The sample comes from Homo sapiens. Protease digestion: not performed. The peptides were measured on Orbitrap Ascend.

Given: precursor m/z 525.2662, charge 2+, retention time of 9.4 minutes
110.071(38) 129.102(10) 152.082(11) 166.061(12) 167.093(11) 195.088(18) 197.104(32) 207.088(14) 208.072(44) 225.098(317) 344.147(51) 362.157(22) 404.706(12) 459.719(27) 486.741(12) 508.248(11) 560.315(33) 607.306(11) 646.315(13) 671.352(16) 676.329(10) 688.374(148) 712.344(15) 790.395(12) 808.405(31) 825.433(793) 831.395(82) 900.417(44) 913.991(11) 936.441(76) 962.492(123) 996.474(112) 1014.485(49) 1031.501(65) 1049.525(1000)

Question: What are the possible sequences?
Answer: SHHQRGQSL (99%)

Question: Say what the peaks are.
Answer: 1049.53 = prec, 825.43 = y7, 225.10 = b2, 688.37 = y6, 962.49 = y8, 831.40 = b7, 344.15 = b3-H2O, 900.42 = b8-H2O, 110.07 = imm. H, 560.32 = y5, 197.10 = a2, 808.41 = y7-NH3, 459.72 = b8 2+, 362.16 = b3, 671.35 = y6-NH3, 207.09 = b2-H2O, 646.32 = b5, 404.71 = y7-NH3 2+

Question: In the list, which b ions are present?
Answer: b2, b3, b5, b7 and b8.

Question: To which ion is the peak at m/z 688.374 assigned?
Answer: m/z 688.374 corresponds to y6, i.e. the last 6 residues (QRGQSL), charge 1+.